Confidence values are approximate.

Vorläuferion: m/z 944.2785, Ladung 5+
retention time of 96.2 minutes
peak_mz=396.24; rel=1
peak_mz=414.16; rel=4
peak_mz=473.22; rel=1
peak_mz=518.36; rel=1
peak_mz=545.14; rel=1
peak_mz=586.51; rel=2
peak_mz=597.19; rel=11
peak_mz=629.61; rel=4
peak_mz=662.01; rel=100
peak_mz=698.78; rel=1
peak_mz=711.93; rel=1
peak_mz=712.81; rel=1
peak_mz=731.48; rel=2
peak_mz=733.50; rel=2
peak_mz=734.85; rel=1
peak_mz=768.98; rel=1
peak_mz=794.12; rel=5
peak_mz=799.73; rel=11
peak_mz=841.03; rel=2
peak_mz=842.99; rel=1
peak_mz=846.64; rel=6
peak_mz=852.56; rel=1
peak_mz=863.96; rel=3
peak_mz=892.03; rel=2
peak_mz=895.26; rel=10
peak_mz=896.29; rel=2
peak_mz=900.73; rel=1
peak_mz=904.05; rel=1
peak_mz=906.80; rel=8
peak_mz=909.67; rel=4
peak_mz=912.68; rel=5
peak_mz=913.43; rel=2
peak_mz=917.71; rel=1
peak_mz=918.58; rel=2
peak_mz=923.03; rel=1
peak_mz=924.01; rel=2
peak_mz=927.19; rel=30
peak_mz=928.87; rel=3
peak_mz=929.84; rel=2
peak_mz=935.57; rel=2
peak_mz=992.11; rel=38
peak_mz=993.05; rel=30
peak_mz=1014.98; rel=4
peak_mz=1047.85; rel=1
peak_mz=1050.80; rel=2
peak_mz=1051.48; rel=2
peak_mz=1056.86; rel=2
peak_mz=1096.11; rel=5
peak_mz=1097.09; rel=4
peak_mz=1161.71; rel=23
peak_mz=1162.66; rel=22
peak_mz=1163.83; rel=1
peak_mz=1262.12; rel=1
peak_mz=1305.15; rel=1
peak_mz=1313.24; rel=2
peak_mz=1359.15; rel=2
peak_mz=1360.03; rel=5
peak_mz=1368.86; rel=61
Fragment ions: y10 2+ = 846.64 | y11 2+ = 895.26 | y13 2+ = 992.11 | b19 2+ = 1096.11 | b20 2+ = 1161.71
Best hit: [+229.1629]-AAEAAASAYYNPGNPHNVYMPTSQPPPPPYYPPEDK[+229.1629]K[+229.1629]
How sure: 90%
Modifications: a TMT 6/10/11-plex tag on the N-terminus, a TMT 6/10/11-plex tag on K36 and a TMT 6/10/11-plex tag on K37
Error: -0.1 ppm
Matched intensity: 18%
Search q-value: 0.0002

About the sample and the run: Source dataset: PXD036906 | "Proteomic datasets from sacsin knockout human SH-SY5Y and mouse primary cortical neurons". In terms of species, the sample is from Mus musculus. The protease used was trypsin. Fragmentation was carried out by CID. Fragments were measured at unit resolution, so match them within 0.5 m/z.